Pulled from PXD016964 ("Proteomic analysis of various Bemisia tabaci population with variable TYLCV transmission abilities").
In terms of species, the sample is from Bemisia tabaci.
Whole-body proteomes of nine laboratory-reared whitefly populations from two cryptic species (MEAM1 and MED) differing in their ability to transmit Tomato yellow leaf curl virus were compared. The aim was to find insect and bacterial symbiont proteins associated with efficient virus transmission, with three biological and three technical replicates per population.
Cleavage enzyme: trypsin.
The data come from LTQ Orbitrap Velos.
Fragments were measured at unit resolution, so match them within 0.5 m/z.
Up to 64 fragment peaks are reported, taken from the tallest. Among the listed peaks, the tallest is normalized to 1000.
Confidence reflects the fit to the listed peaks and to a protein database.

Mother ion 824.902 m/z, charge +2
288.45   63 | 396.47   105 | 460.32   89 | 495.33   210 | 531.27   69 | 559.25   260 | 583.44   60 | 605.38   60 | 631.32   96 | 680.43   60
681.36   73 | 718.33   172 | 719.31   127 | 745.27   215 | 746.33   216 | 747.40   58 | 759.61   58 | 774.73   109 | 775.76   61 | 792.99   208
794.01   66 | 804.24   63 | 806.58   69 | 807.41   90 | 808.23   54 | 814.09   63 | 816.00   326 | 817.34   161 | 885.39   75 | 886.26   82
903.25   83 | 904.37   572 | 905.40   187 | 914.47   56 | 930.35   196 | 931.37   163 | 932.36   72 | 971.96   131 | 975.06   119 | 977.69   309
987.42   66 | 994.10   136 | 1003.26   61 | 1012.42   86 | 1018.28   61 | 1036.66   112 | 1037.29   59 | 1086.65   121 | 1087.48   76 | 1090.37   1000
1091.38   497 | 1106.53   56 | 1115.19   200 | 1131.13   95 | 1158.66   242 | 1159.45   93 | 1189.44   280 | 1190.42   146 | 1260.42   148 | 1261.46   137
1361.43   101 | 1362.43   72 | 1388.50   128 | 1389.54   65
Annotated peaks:
531.27	a6
559.25	b6
631.32	y5
745.27	b7
746.33	y6
747.40	y6 isotope
804.24	a8
816.00	precursor-H2O++
817.34	y7
885.39	b9-H2O
903.25	b9
904.37	y8
905.40	y8 isotope
1018.28	b10
1090.37	y9
1091.38	y9 isotope
1189.44	y10
1190.42	y10 isotope
1260.42	y11
1261.46	y11 isotope
1361.43	b13
1362.43	b13 isotope
1388.50	y13
1389.54	y13 isotope
Plausible peptides:
1) M(ox)LGAAVWSADLDDIR - 0.99
PTMs: oxidation on M1
Molecular formula: C71H113N19O24S
Calculated monoisotopic mass: 1647.7927 Da
Matched intensity: 54%
Bond coverage: 9 of 14
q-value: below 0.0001
Residues the ladder does not order: M1-L2, G3-A4, L11-D13, I14-R15